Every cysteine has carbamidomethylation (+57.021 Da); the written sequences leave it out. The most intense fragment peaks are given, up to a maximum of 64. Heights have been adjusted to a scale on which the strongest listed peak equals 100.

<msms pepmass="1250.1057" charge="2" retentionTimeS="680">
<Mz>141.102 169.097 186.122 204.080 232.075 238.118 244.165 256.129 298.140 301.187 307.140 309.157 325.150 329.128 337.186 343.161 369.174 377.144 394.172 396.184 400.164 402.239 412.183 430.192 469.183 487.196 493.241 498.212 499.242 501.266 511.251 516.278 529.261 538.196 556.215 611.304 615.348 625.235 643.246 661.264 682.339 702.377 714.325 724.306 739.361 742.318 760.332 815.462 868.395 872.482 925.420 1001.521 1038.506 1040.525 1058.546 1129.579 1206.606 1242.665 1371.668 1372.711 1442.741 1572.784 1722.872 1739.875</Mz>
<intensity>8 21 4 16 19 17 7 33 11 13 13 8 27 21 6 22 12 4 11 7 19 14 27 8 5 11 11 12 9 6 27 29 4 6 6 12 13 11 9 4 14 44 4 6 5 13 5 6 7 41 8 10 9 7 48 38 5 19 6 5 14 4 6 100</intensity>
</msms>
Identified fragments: [(244.165, "y2"), (301.187, "y3"), (402.239, "y4"), (516.278, "y5"), (615.348, "y6"), (702.377, "y7"), (815.462, "y8"), (872.482, "y9"), (1001.521, "y10"), (1058.546, "y11"), (1129.579, "y12"), (1242.665, "y13"), (1442.741, "y15"), (1739.875, "y18"), (232.075, "b2"), (329.128, "b3"), (400.164, "b4"), (487.196, "b5"), (661.264, "b7"), (760.332, "b8"), (1040.525, "y11-18"), (469.183, "b5-18"), (556.215, "b6-18"), (643.246, "b7-18"), (742.318, "b8-18"), (204.080, "a2"), (141.102, "internal AP-28"), (169.097, "internal AP"), (238.118, "internal PAS-18"), (256.129, "internal PAS"), (298.140, "internal PAE"), (343.161, "internal PASS"), (369.174, "internal PAEA"), (430.192, "internal PASSS"), (529.261, "internal PASSSV"), (611.304, "internal PAEAEL")]
Top hit: CAPASSSVPAEAELAGEGISVNTGPK - 99%
Error: +0.4 ppm | Explained intensity: 72% | Neutral mass: 2498.197 Da | Order taken from the database: C1-A2, P9-E11, A12-E13, P25-K26

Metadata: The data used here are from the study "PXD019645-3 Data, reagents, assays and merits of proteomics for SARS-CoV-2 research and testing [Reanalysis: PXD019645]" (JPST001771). Protease for the digest: trypsin. The peptides were measured on Orbitrap Fusion Lumos.